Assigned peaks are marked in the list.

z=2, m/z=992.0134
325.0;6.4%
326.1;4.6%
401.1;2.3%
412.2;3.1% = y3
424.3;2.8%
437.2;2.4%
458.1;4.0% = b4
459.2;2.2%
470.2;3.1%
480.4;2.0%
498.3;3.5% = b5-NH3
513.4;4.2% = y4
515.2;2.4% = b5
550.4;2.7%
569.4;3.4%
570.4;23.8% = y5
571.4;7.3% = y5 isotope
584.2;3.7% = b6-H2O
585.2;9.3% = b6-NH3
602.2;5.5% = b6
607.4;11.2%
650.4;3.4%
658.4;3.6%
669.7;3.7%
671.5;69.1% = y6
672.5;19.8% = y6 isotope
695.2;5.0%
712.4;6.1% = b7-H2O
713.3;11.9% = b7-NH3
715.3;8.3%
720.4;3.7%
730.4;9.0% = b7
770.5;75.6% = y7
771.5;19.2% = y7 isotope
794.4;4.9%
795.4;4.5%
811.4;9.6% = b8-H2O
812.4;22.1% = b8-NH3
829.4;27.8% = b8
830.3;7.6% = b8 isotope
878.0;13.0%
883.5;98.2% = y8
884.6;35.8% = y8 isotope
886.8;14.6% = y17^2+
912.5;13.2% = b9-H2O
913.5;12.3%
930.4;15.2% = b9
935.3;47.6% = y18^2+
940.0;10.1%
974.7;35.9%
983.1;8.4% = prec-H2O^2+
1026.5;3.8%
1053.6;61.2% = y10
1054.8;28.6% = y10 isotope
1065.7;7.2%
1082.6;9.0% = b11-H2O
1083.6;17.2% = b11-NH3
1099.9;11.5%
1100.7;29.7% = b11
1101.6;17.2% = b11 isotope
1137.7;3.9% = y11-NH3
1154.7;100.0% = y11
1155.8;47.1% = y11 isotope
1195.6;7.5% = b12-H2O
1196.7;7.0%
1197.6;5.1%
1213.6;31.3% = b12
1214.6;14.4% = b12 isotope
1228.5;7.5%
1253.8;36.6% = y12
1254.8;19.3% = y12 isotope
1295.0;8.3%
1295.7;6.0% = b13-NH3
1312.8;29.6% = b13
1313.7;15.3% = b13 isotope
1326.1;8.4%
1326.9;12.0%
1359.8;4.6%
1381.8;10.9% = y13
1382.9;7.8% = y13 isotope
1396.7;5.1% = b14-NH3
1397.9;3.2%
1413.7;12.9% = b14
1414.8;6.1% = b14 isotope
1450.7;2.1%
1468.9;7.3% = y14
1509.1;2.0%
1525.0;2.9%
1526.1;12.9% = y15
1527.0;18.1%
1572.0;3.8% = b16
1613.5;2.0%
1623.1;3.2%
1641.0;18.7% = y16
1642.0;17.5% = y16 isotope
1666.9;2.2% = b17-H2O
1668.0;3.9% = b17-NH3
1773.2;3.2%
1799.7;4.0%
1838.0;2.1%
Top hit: NPMDGSQVTGIIVTGTINR(+10)
ID confidence: near certain, 99%
Formula: C76[13C]6H141N21[15N]4O29S | Share of listed intensity explained: 81% | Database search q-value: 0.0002 | Protein match: Uncharacterized protein (NWMN_2585, A0A0H3KFF1) | Location: 119-137 | Measured neutral mass: 1982.012 Da

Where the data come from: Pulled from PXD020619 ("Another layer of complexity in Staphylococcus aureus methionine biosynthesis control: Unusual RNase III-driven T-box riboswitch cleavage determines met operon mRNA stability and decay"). Species: Staphylococcus aureus subsp. aureus str. Newman. Sample details: strain: Newman; material: cells; medium: chemically defined medium without methionine; treatment: methionine addition after methionine deprivation; dose: 10 mM methionine. The proteins had been digested by trypsin. MS2 resolution: low (0.5 m/z tolerance).